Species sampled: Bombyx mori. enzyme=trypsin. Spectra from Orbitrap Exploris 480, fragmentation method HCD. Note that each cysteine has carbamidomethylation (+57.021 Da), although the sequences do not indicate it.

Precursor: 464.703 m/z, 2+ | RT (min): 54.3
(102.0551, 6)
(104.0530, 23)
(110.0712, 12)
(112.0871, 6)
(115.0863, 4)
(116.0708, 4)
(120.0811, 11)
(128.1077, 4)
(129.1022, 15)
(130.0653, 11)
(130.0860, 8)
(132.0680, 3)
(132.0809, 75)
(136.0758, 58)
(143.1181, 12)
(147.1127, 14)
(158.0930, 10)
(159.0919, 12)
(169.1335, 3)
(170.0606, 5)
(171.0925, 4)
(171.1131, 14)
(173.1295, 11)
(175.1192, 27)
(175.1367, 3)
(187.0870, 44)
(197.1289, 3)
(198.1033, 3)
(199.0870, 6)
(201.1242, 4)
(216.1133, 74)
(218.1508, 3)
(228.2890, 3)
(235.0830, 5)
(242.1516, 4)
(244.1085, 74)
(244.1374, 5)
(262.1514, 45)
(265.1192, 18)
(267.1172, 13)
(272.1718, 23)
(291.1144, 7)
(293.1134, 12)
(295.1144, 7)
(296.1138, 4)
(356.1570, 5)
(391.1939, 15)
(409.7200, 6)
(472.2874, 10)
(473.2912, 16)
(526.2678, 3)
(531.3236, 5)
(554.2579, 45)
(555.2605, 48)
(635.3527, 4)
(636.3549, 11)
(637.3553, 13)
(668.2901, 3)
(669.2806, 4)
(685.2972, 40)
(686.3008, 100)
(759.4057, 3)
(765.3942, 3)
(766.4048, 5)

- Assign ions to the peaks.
  102.06 E immonium, 104.05 M immonium, 112.09 R-17 immonium, 136.08 Y immonium, 158.09 y1-17, 159.09 W immonium, 175.12 y1, 216.11 a2, 244.11 b2, 244.14 y2-18, 262.15 y2, 265.12 internal-YE-28, 293.11 internal-YE, 391.19 y3, 554.26 y4, 685.30 y5

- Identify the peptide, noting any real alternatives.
  1) GWMYESR [98%]

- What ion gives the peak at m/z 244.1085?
  The signal at m/z 244.1085 corresponds to b2, namely the first 2 residues (GW), charge 1+.

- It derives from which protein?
  carnitine O-palmitoyltransferase (101737109, A0A8R2AIX3), residues 130 to 136.